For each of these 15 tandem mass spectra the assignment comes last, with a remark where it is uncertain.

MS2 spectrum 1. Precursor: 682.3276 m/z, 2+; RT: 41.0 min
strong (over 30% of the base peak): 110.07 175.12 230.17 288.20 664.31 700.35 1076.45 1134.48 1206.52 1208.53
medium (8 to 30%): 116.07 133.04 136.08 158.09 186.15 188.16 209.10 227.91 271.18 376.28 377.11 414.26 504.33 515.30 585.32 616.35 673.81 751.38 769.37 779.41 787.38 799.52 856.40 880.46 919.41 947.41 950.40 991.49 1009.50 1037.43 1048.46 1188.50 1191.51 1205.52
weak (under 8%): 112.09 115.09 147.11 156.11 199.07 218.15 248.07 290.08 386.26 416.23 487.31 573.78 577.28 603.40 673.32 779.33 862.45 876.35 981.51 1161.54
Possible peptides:
  (tmt)-PSGNDSC(cam)ELR: high
From protein: Dual specificity protein kinase TTK (TTK, P33981)
Measured neutral mass: 1362.641 Da
Assigned peaks: 112.09: R-NH3 immonium, 133.04: C(cam) immonium, 158.09: y1-NH3, 175.12: y1, 230.17: whole tag, 271.18: y2-NH3, 288.20: y2, 377.11: int SC(cam)E, 386.26: a2, 414.26: b2, 577.28: y4, 585.32: b4, 664.31: y5, 673.32: parent-H2O^2, 673.81: parent-NH3^2, 700.35: b5, 769.37: b6-H2O, 779.33: y6, 787.38: b6, 876.35: y7-NH3, 919.41: a7, 947.41: b7, 950.40: y8, 1037.43: y9, 1048.46: a8, 1076.45: b8

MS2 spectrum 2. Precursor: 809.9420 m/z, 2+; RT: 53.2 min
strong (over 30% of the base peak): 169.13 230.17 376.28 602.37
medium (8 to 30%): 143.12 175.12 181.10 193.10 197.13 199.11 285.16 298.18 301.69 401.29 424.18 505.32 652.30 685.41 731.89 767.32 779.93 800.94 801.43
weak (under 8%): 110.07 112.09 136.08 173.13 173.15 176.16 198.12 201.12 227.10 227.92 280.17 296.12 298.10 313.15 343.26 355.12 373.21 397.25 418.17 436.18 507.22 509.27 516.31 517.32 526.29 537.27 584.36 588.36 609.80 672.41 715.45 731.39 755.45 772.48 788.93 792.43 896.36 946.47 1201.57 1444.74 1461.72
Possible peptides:
  (tmt)-LSSAENDRDILR as its M+1 isotope: fairly high
From protein: Thyroid receptor-interacting protein 11 (TRIP11, Q15643)
Measured neutral mass: 1617.869 Da (M+1 peak)
Assigned peaks: 112.09: R-NH3 immonium, 175.12: y1, 230.17: whole tag, 343.26: b1, 401.29: y3, 516.31: y4, 517.32: b3, 588.36: b4, 672.41: y5, 946.47: b7

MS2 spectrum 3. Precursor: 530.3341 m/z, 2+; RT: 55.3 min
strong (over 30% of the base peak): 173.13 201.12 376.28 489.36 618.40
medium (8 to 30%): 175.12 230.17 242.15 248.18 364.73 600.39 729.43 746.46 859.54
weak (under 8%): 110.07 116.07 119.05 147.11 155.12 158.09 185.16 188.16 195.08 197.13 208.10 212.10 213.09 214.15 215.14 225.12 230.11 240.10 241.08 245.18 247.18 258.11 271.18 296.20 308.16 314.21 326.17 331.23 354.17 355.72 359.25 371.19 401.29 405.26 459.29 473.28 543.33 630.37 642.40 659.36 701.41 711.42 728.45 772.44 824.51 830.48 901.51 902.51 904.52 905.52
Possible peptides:
  TVLQEIK(tmt): high
Measured neutral mass: 1058.654 Da
Assigned peaks: 173.13: a2, 201.12: b2, 214.15: int LQ-CO, 230.11: int QE-CO, 230.17: whole tag, 240.10: int QE-H2O, 242.15: int LQ, 258.11: int QE, 296.20: b3-H2O, 314.21: b3, 359.25: y1-NH3, 364.73: y4-H2O^2, 371.19: int LQE, 376.28: y1, 489.36: y2, 600.39: y3-H2O, 618.40: y3, 728.45: y4-H2O, 729.43: y4-NH3, 746.46: y4, 859.54: y5

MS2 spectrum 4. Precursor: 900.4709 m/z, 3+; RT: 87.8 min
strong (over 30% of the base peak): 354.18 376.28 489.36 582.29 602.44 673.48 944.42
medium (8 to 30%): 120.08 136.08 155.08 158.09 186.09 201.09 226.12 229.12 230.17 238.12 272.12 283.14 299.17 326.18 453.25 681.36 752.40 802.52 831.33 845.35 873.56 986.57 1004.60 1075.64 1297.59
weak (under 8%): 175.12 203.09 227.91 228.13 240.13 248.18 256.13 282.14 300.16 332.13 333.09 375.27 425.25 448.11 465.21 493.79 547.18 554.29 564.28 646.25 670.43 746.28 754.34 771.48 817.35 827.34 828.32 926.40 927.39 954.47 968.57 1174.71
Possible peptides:
  NAIDDGC(cam)VVPGAGAVEVAMAEALIK(tmt): high
From protein: T-complex protein 1 subunit zeta (CCT6A, P40227)
Measured neutral mass: 2698.391 Da
Assigned peaks: 155.08: int PG, 158.09: a2, 186.09: b2, 201.09: int AE, 203.09: int AM, 226.12: int PGA, 228.13: int GAV, 229.12: int ID, 230.17: whole tag, 272.12: int AEA, 282.14: b3-NH3, 283.14: int PGAG, 299.17: b3, 300.16: int AID, 332.13: int MAE, 333.09: int DGC(cam), 354.18: int PGAGA, 376.28: y1, 448.11: int DDGC(cam), 453.25: int PGAGAV, 489.36: y2, 602.44: y3, 673.48: y4, 746.28: b7, 802.52: y5, 817.35: a8, 827.34: b8-H2O, 828.32: b8-NH3, 845.35: b8, 873.56: y6, 926.40: b9-H2O, 927.39: b9-NH3, 944.42: b9, 968.57: y18-H2O^2, 1004.60: y7, 1075.64: y8, 1174.71: y9, 1297.59: b14

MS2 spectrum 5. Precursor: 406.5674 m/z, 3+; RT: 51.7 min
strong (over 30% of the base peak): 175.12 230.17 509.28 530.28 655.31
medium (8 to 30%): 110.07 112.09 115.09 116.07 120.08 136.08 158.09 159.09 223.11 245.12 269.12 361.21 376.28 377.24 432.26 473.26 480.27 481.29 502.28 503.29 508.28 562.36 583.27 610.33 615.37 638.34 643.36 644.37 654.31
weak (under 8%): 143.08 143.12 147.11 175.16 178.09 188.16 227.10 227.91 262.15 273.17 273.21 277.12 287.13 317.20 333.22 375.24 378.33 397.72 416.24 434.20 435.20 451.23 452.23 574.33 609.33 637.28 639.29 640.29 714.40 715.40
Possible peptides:
  (tmt)-ADGGLAAGLSR as its M+1 isotope: high
From protein: Formin-2 (FMN2, Q9NZ56)
Measured neutral mass: 1216.680 Da (M+1 peak)
Assigned peaks: 112.09: R-NH3 immonium, 158.09: y1-NH3, 175.12: y1, 230.17: whole tag, 245.12: y2-NH3, 262.15: y2, 273.21: a1, 375.24: y3, 416.24: b2, 432.26: y4, 473.26: b3, 502.28: a4, 503.29: y5, 530.28: b4, 574.33: y6, 615.37: a5, 643.36: b5, 644.37: b5 iso1, 714.40: b6, 715.40: b6 iso1

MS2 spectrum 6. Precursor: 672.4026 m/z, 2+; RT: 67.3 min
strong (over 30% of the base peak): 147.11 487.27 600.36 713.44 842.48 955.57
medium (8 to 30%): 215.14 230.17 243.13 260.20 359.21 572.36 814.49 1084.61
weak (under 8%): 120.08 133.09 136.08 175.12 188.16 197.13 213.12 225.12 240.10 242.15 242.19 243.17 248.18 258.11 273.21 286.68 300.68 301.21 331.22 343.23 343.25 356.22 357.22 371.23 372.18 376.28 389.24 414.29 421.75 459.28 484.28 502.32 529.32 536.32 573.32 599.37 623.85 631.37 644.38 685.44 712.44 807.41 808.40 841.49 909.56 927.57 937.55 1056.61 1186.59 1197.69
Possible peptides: unidentified
Measured neutral mass: 1342.791 Da

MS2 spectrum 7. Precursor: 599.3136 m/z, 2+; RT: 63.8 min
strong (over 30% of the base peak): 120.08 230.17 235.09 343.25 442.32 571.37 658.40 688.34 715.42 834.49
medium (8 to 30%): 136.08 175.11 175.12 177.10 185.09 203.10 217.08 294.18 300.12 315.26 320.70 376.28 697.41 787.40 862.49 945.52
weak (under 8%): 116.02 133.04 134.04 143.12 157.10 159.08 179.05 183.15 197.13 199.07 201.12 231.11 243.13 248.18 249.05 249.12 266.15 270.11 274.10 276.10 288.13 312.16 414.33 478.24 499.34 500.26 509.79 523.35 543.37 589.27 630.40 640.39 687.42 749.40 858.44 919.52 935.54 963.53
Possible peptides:
  (tmt)-LVESGFTTD: high
Measured neutral mass: 1196.613 Da
Assigned peaks: 120.08: F immonium, 134.04: y1, 175.11: int TT-CO, 185.09: int TT-H2O, 203.10: int TT, 217.08: y2-H2O, 230.17: whole tag, 231.11: int FT-H2O, 235.09: y2, 249.12: int FT, 274.10: int ESG, 315.26: a1, 343.25: b1, 414.33: a2, 442.32: b2, 543.37: a3, 571.37: b3, 630.40: a4, 640.39: b4-H2O, 658.40: b4, 687.42: a5, 697.41: b5-H2O, 715.42: b5, 834.49: a6, 862.49: b6, 935.54: a7, 945.52: b7-H2O, 963.53: b7

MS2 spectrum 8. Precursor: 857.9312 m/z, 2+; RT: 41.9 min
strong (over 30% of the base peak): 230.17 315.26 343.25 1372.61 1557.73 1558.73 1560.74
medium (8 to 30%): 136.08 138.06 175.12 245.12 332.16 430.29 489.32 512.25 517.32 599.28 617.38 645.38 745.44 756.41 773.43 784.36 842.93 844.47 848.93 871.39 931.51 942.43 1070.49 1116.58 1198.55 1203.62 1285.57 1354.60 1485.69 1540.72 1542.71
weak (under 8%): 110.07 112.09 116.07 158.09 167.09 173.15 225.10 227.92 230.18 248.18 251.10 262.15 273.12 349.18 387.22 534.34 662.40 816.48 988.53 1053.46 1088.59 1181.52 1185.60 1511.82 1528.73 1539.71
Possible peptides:
  (tmt)-LSSQQASGQSYSSR: high
From protein: Keratin, type I cytoskeletal 16 (KRT16, P08779)
Measured neutral mass: 1713.848 Da
Assigned peaks: 112.09: R-NH3 immonium, 136.08: Y immonium, 158.09: y1-NH3, 175.12: y1, 230.17: whole tag, 245.12: y2-NH3, 251.10: int SY, 262.15: y2, 273.12: int SGQ, 315.26: a1, 332.16: y3-NH3, 343.25: b1, 349.18: y3, 430.29: b2, 489.32: a3, 512.25: y4, 517.32: b3, 599.28: y5, 617.38: a4, 645.38: b4, 745.44: a5, 756.41: b5-NH3, 773.43: b5, 784.36: y7, 816.48: a6, 844.47: b6, 848.93: parent-H2O^2, 871.39: y8, 931.51: b7, 942.43: y9, 988.53: b8, 1053.46: y10-NH3, 1070.49: y10, 1088.59: a9, 1116.58: b9, 1181.52: y11-NH3, 1185.60: b10-H2O, 1198.55: y11, 1203.62: b10, 1285.57: y12, 1354.60: y13-H2O, 1372.61: y13

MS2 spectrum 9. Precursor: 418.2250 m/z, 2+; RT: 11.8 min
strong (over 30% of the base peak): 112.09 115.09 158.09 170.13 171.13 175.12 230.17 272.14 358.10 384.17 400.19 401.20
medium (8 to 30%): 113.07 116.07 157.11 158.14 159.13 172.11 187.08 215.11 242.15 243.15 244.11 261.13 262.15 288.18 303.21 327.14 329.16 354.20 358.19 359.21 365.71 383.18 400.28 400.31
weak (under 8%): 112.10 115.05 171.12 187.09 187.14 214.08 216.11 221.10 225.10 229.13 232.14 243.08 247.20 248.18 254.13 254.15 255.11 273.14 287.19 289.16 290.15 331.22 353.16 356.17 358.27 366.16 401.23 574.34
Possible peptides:
  (tmt)-GGGSGGGR as its M+2 isotope: fairly high
Measured neutral mass: 834.435 Da (M+2 peak)
Assigned peaks: 112.09: R-NH3 immonium, 157.11: y1-H2O, 158.09: y1-NH3, 175.12: y1, 215.11: y2-NH3, 230.17: whole tag, 232.14: y2, 272.14: y3-NH3, 287.19: b1, 289.16: y3, 329.16: y4-NH3, 401.23: b3

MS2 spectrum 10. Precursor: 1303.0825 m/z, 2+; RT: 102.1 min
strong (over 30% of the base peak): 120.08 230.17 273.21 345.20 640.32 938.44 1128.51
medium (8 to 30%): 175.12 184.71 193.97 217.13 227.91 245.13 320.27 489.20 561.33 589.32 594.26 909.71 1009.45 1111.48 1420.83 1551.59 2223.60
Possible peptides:
  (tmt)-DPFSFDFFEDPFEDFFGNR as its M+1 isotope: fairly high
From protein: DnaJ homolog subfamily B member 6 (DNAJB6, O75190)
Measured neutral mass: 2604.150 Da (M+1 peak)
Assigned peaks: 120.08: F immonium, 175.12: y1, 217.13: int PF-CO, 230.17: whole tag, 245.13: int PF, 345.20: b1, 489.20: int FEDP, 561.33: a3, 589.32: b3, 594.26: int PFSFD, 640.32: y5, 938.44: b6, 1111.48: y9-NH3, 1128.51: y9

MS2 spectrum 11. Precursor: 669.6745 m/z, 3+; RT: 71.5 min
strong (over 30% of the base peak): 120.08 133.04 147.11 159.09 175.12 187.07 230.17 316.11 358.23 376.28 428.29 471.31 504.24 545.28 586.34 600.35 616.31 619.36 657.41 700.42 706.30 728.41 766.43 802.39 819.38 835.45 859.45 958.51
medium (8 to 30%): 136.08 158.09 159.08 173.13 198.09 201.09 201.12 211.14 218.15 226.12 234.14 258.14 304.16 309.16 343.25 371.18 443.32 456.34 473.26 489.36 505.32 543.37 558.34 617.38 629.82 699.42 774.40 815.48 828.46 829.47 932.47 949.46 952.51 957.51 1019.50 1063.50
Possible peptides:
  (tmt)-QIEQMQSLISDAEER as its M+1 isotope: high
From protein: Keratin, type II cytoskeletal 1b (KRT77, Q7Z794)
Measured neutral mass: 2006.002 Da (M+1 peak)
Assigned peaks: 158.09: y1-NH3, 175.12: y1, 230.17: whole tag, 304.16: y2, 316.11: int DAE, 358.23: b1, 443.32: a2, 471.31: b2, 504.24: y4, 600.35: b3, 700.42: a4, 706.30: y6, 728.41: b4, 819.38: y7, 859.45: b5, 932.47: y8, 1019.50: y9

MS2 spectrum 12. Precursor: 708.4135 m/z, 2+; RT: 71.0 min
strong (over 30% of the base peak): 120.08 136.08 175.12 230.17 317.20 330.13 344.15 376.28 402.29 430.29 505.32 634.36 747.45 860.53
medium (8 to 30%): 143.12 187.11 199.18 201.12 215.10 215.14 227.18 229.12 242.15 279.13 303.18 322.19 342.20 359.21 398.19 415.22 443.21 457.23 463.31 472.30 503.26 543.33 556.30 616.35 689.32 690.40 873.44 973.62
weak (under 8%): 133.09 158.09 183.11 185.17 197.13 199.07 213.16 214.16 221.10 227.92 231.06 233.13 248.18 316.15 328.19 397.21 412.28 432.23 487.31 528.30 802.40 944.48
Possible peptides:
  VDDLLIIEEK(tmt): high
From protein: Cytoplasmic dynein 1 heavy chain 1 (DYNC1H1, Q14204)
Measured neutral mass: 1414.812 Da
Assigned peaks: 187.11: a2, 215.10: b2, 230.17: whole tag, 330.13: b3, 342.20: int DLL, 344.15: int DDL, 376.28: y1, 415.22: a4, 443.21: b4, 457.23: int DDLL, 487.31: y6^2, 505.32: y2, 528.30: a5, 556.30: b5, 616.35: y3-H2O, 634.36: y3, 747.45: y4, 860.53: y5, 973.62: y6

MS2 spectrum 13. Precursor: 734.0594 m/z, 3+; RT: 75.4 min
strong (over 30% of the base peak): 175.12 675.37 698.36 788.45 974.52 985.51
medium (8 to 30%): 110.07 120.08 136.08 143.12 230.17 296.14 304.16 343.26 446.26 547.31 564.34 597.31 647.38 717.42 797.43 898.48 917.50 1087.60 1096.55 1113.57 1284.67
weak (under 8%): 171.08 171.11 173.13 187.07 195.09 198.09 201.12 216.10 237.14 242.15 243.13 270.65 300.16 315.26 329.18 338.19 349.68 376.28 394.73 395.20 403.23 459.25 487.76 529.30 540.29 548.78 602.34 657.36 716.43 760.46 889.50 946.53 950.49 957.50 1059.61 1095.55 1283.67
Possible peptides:
  (tmt)-LCTQLEGLQSTVTGHVER: high
From protein: Enhancer of mRNA-decapping protein 4 (EDC4, Q6P2E9)
Measured neutral mass: 2199.156 Da
Assigned peaks: 110.07: H immonium, 143.12: int GL-CO, 171.11: int GL, 173.13: int TV-CO, 175.12: y1, 187.07: int EG, 195.09: int GH, 198.09: int QS-H2O, 201.12: int TV, 216.10: int QS, 230.17: whole tag, 237.14: int HV, 242.15: int QL, 243.13: int LE, 270.65: y4^2, 296.14: int TGH, 300.16: int LEG, 304.16: y2, 315.26: a1, 329.18: int LQS, 343.26: b1, 349.68: y6^2, 395.20: int VTGH, 403.23: y3, 446.26: b2, 529.30: b3-H2O, 540.29: y4, 547.31: b3, 597.31: y5, 647.38: a4, 657.36: b4-H2O, 675.37: b4, 698.36: y6, 760.46: a5, 788.45: b5, 797.43: y7, 889.50: a6, 898.48: y8, 917.50: b6, 946.53: a7, 957.50: b7-NH3, 974.52: b7, 985.51: y9, 1059.61: a8, 1087.60: b8, 1095.55: y10-H2O, 1096.55: y10-NH3, 1113.57: y10, 1283.67: y12, 1284.67: b10-H2O

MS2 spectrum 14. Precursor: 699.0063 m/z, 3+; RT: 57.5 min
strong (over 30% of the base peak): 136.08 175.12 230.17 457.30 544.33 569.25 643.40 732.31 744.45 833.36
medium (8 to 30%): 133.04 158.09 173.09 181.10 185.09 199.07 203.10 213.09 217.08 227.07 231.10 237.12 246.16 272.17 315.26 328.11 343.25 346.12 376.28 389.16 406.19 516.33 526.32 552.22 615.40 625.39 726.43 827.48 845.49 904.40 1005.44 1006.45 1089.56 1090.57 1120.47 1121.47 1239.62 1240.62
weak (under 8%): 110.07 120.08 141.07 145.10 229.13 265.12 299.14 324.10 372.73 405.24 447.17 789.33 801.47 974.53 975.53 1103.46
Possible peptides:
  (tmt)-LNSVTTEDTATYYC(cam)AR as its M+1 isotope: high
Measured neutral mass: 2093.997 Da (M+1 peak)
Assigned peaks: 133.04: C(cam) immonium, 136.08: Y immonium, 145.10: int TA-CO, 158.09: y1-NH3, 173.09: int TA, 175.12: y1, 185.09: int TT-H2O, 199.07: int DT-H2O, 203.10: int TT, 213.09: int TE-H2O, 217.08: int DT, 229.13: y2-NH3, 230.17: whole tag, 231.10: int TE, 237.12: int TY-CO, 246.16: y2, 265.12: int TY, 315.26: a1, 324.10: int YC(cam), 328.11: int TED-H2O, 343.25: b1, 346.12: int TED, 389.16: y3-NH3, 406.19: y3, 447.17: int TTED, 457.30: b2, 516.33: a3, 526.32: b3-H2O, 544.33: b3, 552.22: y4-NH3, 569.25: y4, 615.40: a4, 625.39: b4-H2O, 643.40: b4, 726.43: b5-H2O, 732.31: y5, 744.45: b5, 827.48: b6-H2O, 833.36: y6, 845.49: b6, 904.40: y7, 974.53: b7, 975.53: b7 iso1, 1005.44: y8, 1006.45: y8 iso1, 1089.56: b8, 1090.57: b8 iso1, 1120.47: y9, 1121.47: y9 iso1

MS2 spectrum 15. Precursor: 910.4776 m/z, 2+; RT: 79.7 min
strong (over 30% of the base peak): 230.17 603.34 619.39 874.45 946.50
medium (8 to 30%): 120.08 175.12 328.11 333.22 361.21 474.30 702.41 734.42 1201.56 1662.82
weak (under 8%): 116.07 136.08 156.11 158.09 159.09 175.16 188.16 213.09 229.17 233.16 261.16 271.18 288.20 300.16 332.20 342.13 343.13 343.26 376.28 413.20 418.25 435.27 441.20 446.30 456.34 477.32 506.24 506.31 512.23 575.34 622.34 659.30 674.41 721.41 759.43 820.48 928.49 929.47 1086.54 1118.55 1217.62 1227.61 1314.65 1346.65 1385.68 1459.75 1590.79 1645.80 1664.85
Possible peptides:
  (tmt)-MLEVGDPDDLAFLR: high
From protein: Mannosyl-oligosaccharide glucosidase (MOGS, Q13724)
Measured neutral mass: 1818.941 Da
Assigned peaks: 120.08: F immonium, 158.09: y1-NH3, 175.12: y1, 213.09: int DP, 230.17: whole tag, 233.16: int FL-CO, 261.16: int FL, 271.18: y2-NH3, 288.20: y2, 300.16: int DLA, 328.11: int DPD, 332.20: int LAF, 333.22: a1, 361.21: b1, 418.25: y3-NH3, 435.27: y3, 441.20: int PDDL, 446.30: a2, 474.30: b2, 506.31: y4, 512.23: int PDDLA, 575.34: a3, 603.34: b3, 619.39: y5, 659.30: int PDDLAF, 674.41: a4, 702.41: b4, 734.42: y6, 759.43: b5, 874.45: b6, 928.49: y8-H2O, 929.47: y8-NH3, 946.50: y8, 1086.54: b8, 1118.55: y10, 1201.56: b9, 1217.62: y11, 1314.65: b10, 1346.65: y12, 1385.68: b11, 1459.75: y13

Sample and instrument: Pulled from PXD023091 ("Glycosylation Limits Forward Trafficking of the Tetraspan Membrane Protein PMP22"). The sample was prepared from Homo sapiens. The sample: strain: HEK293; material: cell lysate; treatment: anti-myc co-immunoprecipitation (PMP22 bait); extract: anti-myc immunoprecipitate; method: TMT 6-plex, MudPIT LC-MS/MS. Proteins were proteolysed with trypsin. Acquired with HCD fragmentation.